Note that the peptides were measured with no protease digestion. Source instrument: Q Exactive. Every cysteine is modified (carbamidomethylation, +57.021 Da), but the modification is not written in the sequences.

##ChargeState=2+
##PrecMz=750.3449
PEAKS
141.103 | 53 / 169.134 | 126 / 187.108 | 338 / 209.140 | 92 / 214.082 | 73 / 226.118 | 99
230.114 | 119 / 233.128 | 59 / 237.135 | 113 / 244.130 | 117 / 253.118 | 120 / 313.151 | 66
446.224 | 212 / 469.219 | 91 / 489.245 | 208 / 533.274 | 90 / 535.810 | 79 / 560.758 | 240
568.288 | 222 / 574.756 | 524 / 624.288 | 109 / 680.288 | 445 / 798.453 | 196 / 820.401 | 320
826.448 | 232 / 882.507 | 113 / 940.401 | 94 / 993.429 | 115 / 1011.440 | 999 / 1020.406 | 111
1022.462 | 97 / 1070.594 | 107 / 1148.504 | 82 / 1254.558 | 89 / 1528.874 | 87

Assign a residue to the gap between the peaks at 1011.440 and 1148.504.
Delta = 137.064; match: histidine (H) (residue mass 137.059).

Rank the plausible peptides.
KDSFSDPYAHVSF
How sure: 0.99

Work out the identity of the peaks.
b9 at 1011.44, b10++ at 574.76, b6 at 680.29, int(VS) at 187.11, y7 at 820.40, int(PYAHV) at 568.29, y4 at 489.25, y2 at 253.12, b2 at 244.13, b9-H2O at 993.43, int(HV) at 237.14, b11++ at 624.29, b2-H2O at 226.12, y9 at 1022.46, b8 at 940.40, int(HV-CO) at 209.14, int(PYAH) at 469.22, b10 at 1148.50, b3-H2O at 313.15